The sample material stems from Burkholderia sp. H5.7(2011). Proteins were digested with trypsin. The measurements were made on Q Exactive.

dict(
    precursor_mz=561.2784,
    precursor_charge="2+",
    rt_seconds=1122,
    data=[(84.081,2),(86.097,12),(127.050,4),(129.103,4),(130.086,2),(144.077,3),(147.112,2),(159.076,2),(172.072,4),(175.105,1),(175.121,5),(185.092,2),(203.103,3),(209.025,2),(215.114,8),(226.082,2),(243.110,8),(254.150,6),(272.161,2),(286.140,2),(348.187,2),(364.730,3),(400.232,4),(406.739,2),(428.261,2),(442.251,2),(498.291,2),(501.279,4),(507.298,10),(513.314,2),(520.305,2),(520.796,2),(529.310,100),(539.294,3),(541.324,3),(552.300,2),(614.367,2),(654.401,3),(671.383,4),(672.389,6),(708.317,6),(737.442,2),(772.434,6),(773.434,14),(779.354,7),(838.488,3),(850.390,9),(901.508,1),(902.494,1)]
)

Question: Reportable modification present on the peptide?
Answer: The answer is no.

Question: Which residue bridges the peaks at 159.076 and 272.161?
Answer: The gap is 113.085, which matches leucine or isoleucine (L/I), residue mass 113.084.

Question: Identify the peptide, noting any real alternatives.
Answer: GTIAASDASGGSK
Assignment confidence: near certain, 99%

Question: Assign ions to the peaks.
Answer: immonium K-NH3 = 84.081, immonium L/I = 86.097, y1-H2O+ = 129.103, y1-NH3+ = 130.086, y1+ = 147.112, b2+ = 159.076, b3-H2O+ = 254.150, b3+ = 272.161, y4+ = 348.187, y8+ = 708.317, y9+ = 779.354, y10+ = 850.390

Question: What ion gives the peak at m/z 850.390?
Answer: m/z 850.390, ion y10+, the last 10 residues (AASDASGGSK), charge 1+.